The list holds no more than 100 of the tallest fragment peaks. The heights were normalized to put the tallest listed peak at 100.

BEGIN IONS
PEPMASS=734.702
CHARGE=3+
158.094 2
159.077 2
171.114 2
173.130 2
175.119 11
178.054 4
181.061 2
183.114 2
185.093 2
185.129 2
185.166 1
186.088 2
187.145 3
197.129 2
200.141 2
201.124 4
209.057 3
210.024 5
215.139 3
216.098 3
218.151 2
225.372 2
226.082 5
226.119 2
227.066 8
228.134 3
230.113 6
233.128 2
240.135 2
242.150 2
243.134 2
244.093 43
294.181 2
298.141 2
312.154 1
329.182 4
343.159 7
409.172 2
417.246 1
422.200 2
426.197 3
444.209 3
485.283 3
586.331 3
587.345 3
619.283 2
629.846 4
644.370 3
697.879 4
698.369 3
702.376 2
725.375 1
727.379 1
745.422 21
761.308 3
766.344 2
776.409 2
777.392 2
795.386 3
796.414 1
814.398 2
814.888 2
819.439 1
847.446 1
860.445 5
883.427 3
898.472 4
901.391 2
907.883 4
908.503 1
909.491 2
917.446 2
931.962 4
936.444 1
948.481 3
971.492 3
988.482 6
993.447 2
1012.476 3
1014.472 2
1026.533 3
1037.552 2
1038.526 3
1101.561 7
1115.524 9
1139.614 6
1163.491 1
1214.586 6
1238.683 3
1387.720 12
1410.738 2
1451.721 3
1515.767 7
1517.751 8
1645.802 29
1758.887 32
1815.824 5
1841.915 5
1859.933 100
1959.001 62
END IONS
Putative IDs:
#1 DQVTLEEERLEDTGGIIER (near certain, 99%)
Mods: none
Molecular formula: C91H152N26O37
Share of listed intensity explained: 69%
Backbone bonds with an ion: 12 of 18
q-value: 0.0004
From protein: Kelch repeat-containing protein 3 (KEL3, Q08979)
Protein positions: 623-641
Organism: Saccharomyces cerevisiae
Precursor neutral mass: 2201.084 Da
Fragment annotation: {"y1-17": 158.09, "int TG": 159.08, "int GI": 171.11, "int VT-28": 173.13, "y1": 175.12, "int VT-18": 183.11, "int TL-28": 187.15, "int TL-18": 197.13, "int QV-28": 200.14, "int VT": 201.12, "int TL": 215.14, "a2": 216.10, "b2-18": 226.08, "b2-17": 227.07, "int QV": 228.13, "int LE": 243.13, "b2": 244.09, "y5^2": 294.18, "int QVT": 329.18, "b3": 343.16, "y3": 417.25, "b4-18": 426.20, "b4": 444.21, "y5": 587.35, "y11^2": 629.85, "y6": 644.37, "y7": 745.42, "y14-18^2": 814.40, "y14-17^2": 814.89, "y8": 860.45, "y9-18": 971.49, "y12": 1387.72, "y14": 1645.80, "y15": 1758.89, "y16-18": 1841.92, "y16": 1859.93, "y17": 1959.00}

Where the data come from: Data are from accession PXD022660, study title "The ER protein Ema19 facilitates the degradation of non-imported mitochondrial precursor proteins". Organisms in this study: Chlamydomonas reinhardtii and Saccharomyces cerevisiae. Sample details: material: cell lysate; medium: full medium with 2% glucose; extract: GFP-Trap co-immunoprecipitation, on-bead tryptic digest. Protease for the digest: trypsin. Acquisition was done on Q Exactive HF. Peaks come from MaxQuant's processed lists, in which most multiply charged fragments are given as 1+.